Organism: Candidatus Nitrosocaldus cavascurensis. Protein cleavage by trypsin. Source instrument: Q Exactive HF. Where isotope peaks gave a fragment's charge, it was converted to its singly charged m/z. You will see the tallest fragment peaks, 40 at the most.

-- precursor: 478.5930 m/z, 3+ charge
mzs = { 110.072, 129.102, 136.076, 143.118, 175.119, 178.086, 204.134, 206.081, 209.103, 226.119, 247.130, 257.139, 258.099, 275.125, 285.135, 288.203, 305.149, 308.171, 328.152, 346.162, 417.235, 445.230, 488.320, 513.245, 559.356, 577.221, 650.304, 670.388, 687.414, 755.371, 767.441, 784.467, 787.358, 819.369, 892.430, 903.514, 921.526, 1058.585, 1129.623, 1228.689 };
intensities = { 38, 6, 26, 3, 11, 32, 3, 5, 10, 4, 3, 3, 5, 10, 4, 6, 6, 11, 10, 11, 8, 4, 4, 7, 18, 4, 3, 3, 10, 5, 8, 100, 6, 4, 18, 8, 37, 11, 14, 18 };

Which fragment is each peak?
175.119 -> y1 +R, 288.203 -> y2 +I, 488.320 -> y4 +SI, 559.356 -> y5 +A, 687.414 -> y6 +Q, 784.467 -> y7 +P, 921.526 -> y8 +H, 1058.585 -> y9 +H, 1129.623 -> y10 +A, 1228.689 -> y11 +V, 206.081 -> b1 +[Acetyl]-Y, 305.149 -> b2 +V, 513.245 -> b4 +AH, 650.304 -> b5 +H, 670.388 -> y6-NH3, 767.441 -> y7-NH3, 903.514 -> y8-H2O, 178.086 -> a1, 209.103 -> AH internal, 226.119 -> PQ internal, 247.130 -> HH-CO internal, 275.125 -> HH internal, 308.171 -> VAH internal, 346.162 -> AHH internal, 445.230 -> VAHH internal, 110.072 -> H immonium, 136.076 -> Y immonium

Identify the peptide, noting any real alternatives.
[Acetyl]-YVAHHPQASIIR (good, 90%)